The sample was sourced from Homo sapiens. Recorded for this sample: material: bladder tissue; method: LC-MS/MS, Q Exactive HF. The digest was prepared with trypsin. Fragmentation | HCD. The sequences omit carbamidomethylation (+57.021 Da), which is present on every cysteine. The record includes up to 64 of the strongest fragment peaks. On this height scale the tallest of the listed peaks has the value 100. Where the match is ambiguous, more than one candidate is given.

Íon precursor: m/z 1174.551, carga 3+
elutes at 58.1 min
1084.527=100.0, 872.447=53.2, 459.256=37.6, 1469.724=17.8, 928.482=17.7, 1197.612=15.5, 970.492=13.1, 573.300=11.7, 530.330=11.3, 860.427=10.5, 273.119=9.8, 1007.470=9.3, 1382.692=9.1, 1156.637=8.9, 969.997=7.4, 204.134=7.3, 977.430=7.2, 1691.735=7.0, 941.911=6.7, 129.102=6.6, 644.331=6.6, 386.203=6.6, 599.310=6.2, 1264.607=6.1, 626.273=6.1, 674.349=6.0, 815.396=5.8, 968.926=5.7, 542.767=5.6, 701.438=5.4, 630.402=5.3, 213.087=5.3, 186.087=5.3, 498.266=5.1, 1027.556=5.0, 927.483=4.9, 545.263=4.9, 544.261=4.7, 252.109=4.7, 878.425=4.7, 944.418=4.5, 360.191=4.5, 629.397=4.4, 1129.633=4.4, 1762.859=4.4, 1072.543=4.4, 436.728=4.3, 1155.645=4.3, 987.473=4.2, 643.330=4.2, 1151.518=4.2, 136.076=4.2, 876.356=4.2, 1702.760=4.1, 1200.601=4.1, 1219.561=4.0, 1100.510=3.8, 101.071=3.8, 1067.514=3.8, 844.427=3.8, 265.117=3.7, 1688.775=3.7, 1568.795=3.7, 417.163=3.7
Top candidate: YTLENKEEGSLSDTEADAVSGQLPDPTTNPSAGK [secure, 99%]
Intensity explained: 68%
Backbone bonds with an ion: 17 of 33
Organism: Homo sapiens
Explained peaks:
1084.527=100.0 <y11>, 872.447=53.2 <y9>, 459.256=37.6 <y5>, 1469.724=17.8 <y15>, 928.482=17.7 <none>, 1197.612=15.5 <y12>, 970.492=13.1 <none>, 573.300=11.7 <y6>, 530.330=11.3 <none>, 860.427=10.5 <none>, 273.119=9.8 <int. SGQ>, 1007.470=9.3 <b8>, 1382.692=9.1 <y14>, 1156.637=8.9 <none>, 969.997=7.4 <none>, 204.134=7.3 <y2>, 977.430=7.2 <b18^2+>, 1691.735=7.0 <none>, 941.911=6.7 <b17^2+>, 129.102=6.6 <y1-H2O>, 644.331=6.6 <none>, 386.203=6.6 <int. SGQL>, 599.310=6.2 <y12^2+>, 1264.607=6.1 <b11>, 626.273=6.1 <int. PDPTTN>, 674.349=6.0 <y7>, 815.396=5.8 <none>, 968.926=5.7 <b18-NH3^2+>, 542.767=5.6 <y11^2+>, 701.438=5.4 <none>, 630.402=5.3 <none>, 213.087=5.3 <int. PD>, 186.087=5.3 <int. GQ>, 498.266=5.1 <none>, 1027.556=5.0 <none>, 927.483=4.9 <none>, 545.263=4.9 <none>, 544.261=4.7 <none>, 252.109=4.7 <none>, 878.425=4.7 <b7>, 944.418=4.5 <none>, 360.191=4.5 <b3-H2O>, 629.397=4.4 <none>, 1129.633=4.4 <none>, 1762.859=4.4 <none>, 1072.543=4.4 <none>, 436.728=4.3 <y9^2+>, 1155.645=4.3 <none>, 987.473=4.2 <y10>, 643.330=4.2 <none>, 1151.518=4.2 <b10>, 136.076=4.2 <immonium Y>, 876.356=4.2 <none>, 1702.760=4.1 <none>, 1200.601=4.1 <none>, 1219.561=4.0 <b23^2+>, 1100.510=3.8 <none>, 101.071=3.8 <immonium Q>, 1067.514=3.8 <none>, 844.427=3.8 <none>, 265.117=3.7 <b2>, 1688.775=3.7 <none>, 1568.795=3.7 <y16>, 417.163=3.7 <int. DTEA>